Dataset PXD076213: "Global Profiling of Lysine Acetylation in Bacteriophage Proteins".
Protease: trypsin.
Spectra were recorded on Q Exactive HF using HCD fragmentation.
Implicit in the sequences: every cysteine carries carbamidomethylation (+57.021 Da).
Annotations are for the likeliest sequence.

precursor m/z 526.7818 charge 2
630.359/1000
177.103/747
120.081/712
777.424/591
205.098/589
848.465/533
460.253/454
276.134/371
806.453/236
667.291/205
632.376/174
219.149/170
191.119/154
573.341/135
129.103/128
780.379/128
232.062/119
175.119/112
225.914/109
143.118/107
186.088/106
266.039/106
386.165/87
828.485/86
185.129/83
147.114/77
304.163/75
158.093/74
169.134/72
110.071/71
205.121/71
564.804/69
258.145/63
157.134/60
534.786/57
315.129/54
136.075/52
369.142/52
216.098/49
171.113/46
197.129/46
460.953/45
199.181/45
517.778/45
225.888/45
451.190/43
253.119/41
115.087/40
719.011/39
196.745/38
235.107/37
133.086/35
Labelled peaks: 175.119: y1, 304.163: y2, 460.253: y4, 573.341: y5, 630.359: y6, 777.424: y7, 848.465: y8, 205.098: b2, 276.134: b3, 158.093: y1-NH3, 177.103: a2, 517.778: prec-H2O++, 143.118: GL-CO internal, 171.113: GL internal, 120.081: F immonium
Peptide call: GFAFGLGVER
Certainty: almost certain
Mods: none
Error: +3.8 ppm
Share of listed intensity explained: 64%
Backbone bonds with an ion: 7 of 9
Measured neutral mass: 1051.549 Da